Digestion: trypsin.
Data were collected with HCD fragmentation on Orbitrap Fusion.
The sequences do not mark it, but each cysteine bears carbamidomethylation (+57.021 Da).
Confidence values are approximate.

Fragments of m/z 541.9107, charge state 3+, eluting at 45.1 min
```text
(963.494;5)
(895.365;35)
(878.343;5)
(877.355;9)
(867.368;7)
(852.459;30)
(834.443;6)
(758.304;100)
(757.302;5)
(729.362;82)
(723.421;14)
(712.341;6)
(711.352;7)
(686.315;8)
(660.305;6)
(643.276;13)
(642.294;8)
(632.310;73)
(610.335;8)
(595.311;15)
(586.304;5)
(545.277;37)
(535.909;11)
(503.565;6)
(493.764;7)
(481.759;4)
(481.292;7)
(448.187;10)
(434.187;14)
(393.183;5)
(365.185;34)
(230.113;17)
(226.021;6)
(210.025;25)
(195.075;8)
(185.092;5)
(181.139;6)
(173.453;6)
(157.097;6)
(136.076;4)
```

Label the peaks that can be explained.
181.139,y1+ +R(+6)
545.277,y5+
632.310,y6+ +S
729.362,y7+ +P
365.185,y7++
503.565,y13+++
393.183,b3+ +DR(+6)D
643.276,b5+ +YS
758.304,b6+ +D
895.365,b7+ +H
448.187,b7++
711.352,y7-H2O+
712.341,y7-NH3+
877.355,b7-H2O+
878.343,b7-NH3+
867.368,a7+
535.909,parent-H2O+++
157.097,int PS-CO
185.092,int PS
136.076,imm(Y)

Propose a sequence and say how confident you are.
1. DR(+6)DYSDHPSGGSYR(+6), very strong